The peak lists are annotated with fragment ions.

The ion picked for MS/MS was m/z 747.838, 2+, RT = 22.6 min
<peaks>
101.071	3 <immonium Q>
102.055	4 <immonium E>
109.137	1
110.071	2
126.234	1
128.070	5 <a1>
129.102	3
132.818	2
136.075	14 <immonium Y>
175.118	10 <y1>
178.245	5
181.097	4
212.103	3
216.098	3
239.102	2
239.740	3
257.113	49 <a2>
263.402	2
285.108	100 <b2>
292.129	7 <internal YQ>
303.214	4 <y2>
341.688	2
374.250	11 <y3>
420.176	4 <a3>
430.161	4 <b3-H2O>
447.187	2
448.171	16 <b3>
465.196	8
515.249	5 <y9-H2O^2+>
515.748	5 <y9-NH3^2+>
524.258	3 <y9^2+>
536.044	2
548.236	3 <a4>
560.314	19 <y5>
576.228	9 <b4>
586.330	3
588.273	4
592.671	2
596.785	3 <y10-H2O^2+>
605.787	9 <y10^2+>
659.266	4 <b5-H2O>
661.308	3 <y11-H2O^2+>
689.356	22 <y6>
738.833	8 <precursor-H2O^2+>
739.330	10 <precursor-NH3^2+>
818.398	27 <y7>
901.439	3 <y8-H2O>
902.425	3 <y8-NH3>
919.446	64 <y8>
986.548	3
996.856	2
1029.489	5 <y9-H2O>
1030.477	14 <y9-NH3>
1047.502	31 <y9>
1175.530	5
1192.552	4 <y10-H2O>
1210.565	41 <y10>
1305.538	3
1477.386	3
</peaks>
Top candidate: (+26.02)-EEYQTEEGEAKR
Probability correct: 90%
Monoisotopic mass: 1493.6634 Da
Explained intensity: 88%
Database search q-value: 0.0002
Taxon: Prevotella intermedia
Observed mass: 1493.661 Da

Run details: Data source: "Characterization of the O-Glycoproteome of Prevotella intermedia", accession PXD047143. Species sampled: Prevotella intermedia ATCC 25611 = DSM 20706. Sample details: strain: ATCC 25611. The peptides result from digestion with trypsin. MS/MS acquired on Orbitrap Fusion Lumos.